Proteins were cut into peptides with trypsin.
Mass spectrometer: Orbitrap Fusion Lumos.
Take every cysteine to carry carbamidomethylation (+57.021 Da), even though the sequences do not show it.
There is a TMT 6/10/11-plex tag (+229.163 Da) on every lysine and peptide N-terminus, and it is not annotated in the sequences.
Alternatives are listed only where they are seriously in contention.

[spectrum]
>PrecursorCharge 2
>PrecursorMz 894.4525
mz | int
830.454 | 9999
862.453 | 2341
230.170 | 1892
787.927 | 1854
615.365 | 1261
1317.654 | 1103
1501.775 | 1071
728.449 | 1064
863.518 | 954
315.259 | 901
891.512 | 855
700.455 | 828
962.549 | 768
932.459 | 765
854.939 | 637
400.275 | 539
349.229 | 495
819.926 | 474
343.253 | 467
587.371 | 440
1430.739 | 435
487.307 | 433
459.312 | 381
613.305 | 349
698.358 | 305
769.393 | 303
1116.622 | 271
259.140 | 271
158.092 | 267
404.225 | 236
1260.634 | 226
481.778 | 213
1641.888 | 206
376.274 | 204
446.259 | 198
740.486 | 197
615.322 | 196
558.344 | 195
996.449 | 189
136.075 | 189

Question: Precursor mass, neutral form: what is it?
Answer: The expression (m/z − 1.00728) × 2 evaluates to 1786.890 Da.

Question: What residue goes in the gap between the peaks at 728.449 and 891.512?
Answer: gap=163.063; residue=tyrosine (Y); residue mass=163.063

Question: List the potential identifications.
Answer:
1. LGSQIYAM[+15.9949]AGM[+15.9949]QTR: 0.99

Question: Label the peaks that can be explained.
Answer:
- y(3), 404.225
- b(1), 343.253
- b(2), 400.275
- b(3), 487.307
- b(4), 615.365
- b(5), 728.449
- b(6), 891.512
- b(7), 962.549
- y(1)-NH3, 158.092
- y(2)-NH3, 259.140
- y(6)-CH4SO, 615.322
- y(9)-CH4SO, 996.449
- b(9)-CH4SO, 1116.622
- a(1), 315.259
- a(3), 459.312
- a(4), 587.371
- a(5), 700.455
- a(6), 863.518
- precursor-CH4SO++, 862.453
- imm(Y), 136.075
- tag ion, 230.170

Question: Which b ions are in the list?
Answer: b1, b2, b3, b4, b5, b6 and b7.

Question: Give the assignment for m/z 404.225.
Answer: Peak at m/z 404.225, assigned y(3): the last 3 residues (QTR), charge 1+.

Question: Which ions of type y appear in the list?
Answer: y3.